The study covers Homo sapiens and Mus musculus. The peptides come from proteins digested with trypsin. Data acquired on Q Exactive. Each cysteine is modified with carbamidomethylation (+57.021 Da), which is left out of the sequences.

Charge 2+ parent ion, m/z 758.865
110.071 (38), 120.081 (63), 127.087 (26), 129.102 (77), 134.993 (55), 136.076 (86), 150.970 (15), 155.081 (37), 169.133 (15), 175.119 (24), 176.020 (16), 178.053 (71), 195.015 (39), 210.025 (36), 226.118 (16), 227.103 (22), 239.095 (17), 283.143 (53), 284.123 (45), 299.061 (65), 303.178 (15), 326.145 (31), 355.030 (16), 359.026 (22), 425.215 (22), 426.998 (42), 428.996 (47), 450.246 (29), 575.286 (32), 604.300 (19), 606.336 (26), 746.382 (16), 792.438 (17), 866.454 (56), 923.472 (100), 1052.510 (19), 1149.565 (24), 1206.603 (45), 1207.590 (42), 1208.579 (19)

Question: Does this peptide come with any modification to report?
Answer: No, nothing to report.

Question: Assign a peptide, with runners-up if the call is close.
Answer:
1) FYGPEGPYGVFAGR (prob. 99%)

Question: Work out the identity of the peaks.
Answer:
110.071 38 ?
120.081 63 imm F
127.087 26 GP-CO internal
129.102 77 ?
134.993 55 ?
136.076 86 imm Y
150.970 15 ?
155.081 37 GP internal
169.133 15 ?
175.119 24 y1
176.020 16 ?
178.053 71 ?
195.015 39 ?
210.025 36 ?
226.118 16 ?
227.103 22 PE internal
239.095 17 ?
283.143 53 a2
284.123 45 GPE internal
299.061 65 ?
303.178 15 y3
326.145 31 ?
355.030 16 ?
359.026 22 ?
425.215 22 y8-NH3++
426.998 42 ?
428.996 47 ?
450.246 29 y4
575.286 32 y11++
604.300 19 ?
606.336 26 y6
746.382 16 ?
792.438 17 ?
866.454 56 y8
923.472 100 y9
1052.510 19 y10
1149.565 24 y11
1206.603 45 y12
1207.590 42 ?
1208.579 19 ?

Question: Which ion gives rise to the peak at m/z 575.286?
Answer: The annotation at m/z 575.286 is y11++, which stands for the last 11 residues (PEGPYGVFAGR), charge 2+.

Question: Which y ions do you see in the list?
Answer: y1, y3, y4, y6, y8, y9, y10, y11 and y12.

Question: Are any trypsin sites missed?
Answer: None.

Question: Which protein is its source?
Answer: Membrane-associated progesterone receptor component 1 (PGRMC1, O00264, Homo sapiens), residues 106 to 119 (not unique: other genes encoding it, 1).